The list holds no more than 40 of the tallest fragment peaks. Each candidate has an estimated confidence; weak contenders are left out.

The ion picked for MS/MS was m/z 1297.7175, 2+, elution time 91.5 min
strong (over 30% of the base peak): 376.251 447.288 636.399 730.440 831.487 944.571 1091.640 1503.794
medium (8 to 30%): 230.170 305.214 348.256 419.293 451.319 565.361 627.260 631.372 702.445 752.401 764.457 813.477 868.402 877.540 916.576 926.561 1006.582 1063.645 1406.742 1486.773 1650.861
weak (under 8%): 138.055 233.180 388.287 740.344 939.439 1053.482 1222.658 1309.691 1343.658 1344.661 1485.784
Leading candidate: (tmtpro)-AAPSVTLFPPSSEELQANK(tmtpro) (confidence 0.99)
Elemental formula: C104[13C]14H190N24[15N]4O36
Calculated mass: 2593.4249 Da
Precursor error: -1.7 ppm
Bonds covered: 16 of 18
Measured neutral mass: 2593.420 Da
Explained peaks:
305.21 → intact tag
348.26 → a1
376.25 → b1
419.29 → a2
447.29 → b2
451.32 → y1
565.36 → y2
627.26 → int PPSSEE
631.37 → b4
636.40 → y3
702.45 → a5
730.44 → b5
752.40 → y11²⁺
764.46 → y4
813.48 → b6-H2O
831.49 → b6
877.54 → y5
916.58 → a7
926.56 → b7-H2O
944.57 → b7
1006.58 → y6
1063.65 → a8
1091.64 → b8
1222.66 → y8
1309.69 → y9
1406.74 → y10
1485.78 → y11-H2O
1486.77 → y11-NH3
1503.79 → y11
1650.86 → y12

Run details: Sample origin: Homo sapiens. The protease here was trypsin. Data were collected with HCD fragmentation on Orbitrap Exploris 480.